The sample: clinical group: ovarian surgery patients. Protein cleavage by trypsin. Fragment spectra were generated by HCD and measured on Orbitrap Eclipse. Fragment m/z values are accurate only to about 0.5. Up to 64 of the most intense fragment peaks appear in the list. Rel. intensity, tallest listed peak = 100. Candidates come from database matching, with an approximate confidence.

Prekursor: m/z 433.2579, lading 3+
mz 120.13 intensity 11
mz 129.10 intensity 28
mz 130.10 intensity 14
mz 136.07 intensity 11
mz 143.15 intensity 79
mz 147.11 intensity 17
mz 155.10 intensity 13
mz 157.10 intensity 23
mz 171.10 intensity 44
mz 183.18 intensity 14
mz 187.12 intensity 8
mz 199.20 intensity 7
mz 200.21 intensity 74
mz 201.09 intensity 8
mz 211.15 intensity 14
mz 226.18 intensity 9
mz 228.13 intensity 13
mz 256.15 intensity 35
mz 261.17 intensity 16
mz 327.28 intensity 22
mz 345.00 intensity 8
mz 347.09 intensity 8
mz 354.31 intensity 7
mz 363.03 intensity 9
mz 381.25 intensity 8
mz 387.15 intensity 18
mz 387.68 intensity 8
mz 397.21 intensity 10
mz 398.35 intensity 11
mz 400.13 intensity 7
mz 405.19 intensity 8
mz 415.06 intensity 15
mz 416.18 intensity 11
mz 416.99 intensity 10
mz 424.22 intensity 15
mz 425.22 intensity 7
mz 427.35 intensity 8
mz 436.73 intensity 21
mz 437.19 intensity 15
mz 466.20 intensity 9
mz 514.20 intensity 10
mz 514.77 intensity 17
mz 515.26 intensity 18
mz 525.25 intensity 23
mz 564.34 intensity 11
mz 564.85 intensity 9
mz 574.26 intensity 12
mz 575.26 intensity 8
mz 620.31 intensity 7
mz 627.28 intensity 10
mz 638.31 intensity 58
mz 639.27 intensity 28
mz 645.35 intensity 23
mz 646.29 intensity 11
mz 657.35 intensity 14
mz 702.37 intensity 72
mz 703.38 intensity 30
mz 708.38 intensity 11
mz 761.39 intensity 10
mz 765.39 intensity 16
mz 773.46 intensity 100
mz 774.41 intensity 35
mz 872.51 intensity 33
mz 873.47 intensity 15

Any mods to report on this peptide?
No, nothing to report.

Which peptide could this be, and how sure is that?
{"AVVGVVAGGGRIDK": 0.99}

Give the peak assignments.
129.10: y1-H2O, 143.15: a2, 147.11: y1, 171.10: b2, 327.28: b4 or b8++, 387.15: y8++, 427.35: precursor-H2O+++, 436.73: y9++, 515.26: y11++, 525.25: b6, 564.34: y12++, 645.35: y6, 646.29: y6 M+1, 702.37: y7, 703.38: y7 M+1, 773.46: y8, 774.41: y8 M+1, 872.51: y9, 873.47: y9 M+1

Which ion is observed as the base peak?
m/z 773.46 represents y8, namely the last 8 residues (AGGGRIDK), charge 1+.